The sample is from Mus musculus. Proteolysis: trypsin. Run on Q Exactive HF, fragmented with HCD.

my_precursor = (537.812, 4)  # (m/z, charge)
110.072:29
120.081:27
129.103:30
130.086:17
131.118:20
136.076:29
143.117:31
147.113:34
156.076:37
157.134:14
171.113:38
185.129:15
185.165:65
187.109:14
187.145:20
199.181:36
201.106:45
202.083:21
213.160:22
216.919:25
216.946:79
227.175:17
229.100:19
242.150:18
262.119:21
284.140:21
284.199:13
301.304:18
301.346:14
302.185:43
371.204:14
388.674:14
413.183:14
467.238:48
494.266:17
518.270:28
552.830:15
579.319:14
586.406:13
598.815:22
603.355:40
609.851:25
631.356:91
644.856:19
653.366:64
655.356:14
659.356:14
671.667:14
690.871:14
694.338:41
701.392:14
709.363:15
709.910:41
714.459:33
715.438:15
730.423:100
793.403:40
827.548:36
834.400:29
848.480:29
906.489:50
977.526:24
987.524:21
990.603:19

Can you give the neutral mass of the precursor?
Take the m/z, subtract 1.00728, multiply what remains by 4, and you get 2147.219 Da.

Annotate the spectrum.
147.113 = y1 +K, 586.406 = y5, 714.459 = y6 +Q, 827.548 = y7 +L, 990.603 = y8 +Y, 552.830 = y9(2+) +N, 609.851 = y10(2+) +N, 653.366 = y11(2+) +S, 709.910 = y12(2+) +L, 371.204 = b3 +DVR, 518.270 = b4 +F, 631.356 = b5 +I, 730.423 = b6 +V, 129.103 = y1-H2O, 130.086 = y1-NH3, 644.856 = y11-NH3(2+), 701.392 = y12-NH3(2+), 187.109 = a2, 120.081 = Imm-F, 136.076 = Imm-Y

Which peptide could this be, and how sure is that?
DVRFIVLSNNYLQIRGIK
Probability correct: 99%
Probable second peptide in the scan: VALVDFLDGK (2+, m/z 538.80): 171.113 = b2, 284.199 = b3, 694.338 = y6, 906.489 = y8, 977.526 = y9